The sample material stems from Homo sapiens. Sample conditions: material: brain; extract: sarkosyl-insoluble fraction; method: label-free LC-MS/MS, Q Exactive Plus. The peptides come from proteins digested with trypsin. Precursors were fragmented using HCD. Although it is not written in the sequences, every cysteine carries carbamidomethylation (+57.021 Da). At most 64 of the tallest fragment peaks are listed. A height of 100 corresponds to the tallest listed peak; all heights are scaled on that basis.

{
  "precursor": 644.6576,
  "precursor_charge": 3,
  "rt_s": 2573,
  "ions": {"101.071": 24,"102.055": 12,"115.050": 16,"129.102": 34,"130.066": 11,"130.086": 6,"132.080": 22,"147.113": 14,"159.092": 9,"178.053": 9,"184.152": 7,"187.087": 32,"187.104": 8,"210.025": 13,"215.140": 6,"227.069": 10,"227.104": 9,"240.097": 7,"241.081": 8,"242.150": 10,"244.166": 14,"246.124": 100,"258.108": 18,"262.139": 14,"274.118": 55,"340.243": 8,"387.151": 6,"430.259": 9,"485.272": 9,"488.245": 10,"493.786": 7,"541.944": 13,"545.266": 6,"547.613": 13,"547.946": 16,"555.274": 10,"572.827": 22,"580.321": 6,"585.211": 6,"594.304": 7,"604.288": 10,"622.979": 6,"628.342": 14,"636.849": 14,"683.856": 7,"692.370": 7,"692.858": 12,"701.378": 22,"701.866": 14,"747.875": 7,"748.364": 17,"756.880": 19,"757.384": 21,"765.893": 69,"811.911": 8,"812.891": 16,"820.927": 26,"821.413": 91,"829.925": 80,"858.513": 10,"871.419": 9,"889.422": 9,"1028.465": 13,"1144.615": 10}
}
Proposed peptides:
1. SWQEEQSAQAQRLKDK - secure
PTMs: none; Calculated mass: 1930.9497 Da; Explained intensity: 65%; Backbone bonds with an ion: 9 of 15; From protein: Calcium-binding and coiled-coil domain-containing protein 1 (CALCOCO1, Q9P1Z2); Organism: Homo sapiens; Precursor neutral mass: 1930.951 Da
Peak identities:
147.113,y(1)
262.139,y(2)
858.513,y(7)
493.786,y(8)^2
572.827,y(10)^2
636.849,y(11)^2
701.378,y(12)^2
765.893,y(13)^2
829.925,y(14)^2
274.118,b(2)
129.102,y(1)-H2O
130.086,y(1)-NH3
187.104,y(3)-NH3^2
485.272,y(8)-NH3^2
628.342,y(11)-NH3^2
692.370,y(12)-H2O^2
692.858,y(12)-NH3^2
756.880,y(13)-H2O^2
757.384,y(13)-NH3^2
820.927,y(14)-H2O^2
821.413,y(14)-NH3^2
246.124,a(2)
240.097,QE-H2O internal
258.108,QE internal
387.151,QEE internal
101.071,Q immonium
102.055,E immonium
159.092,W immonium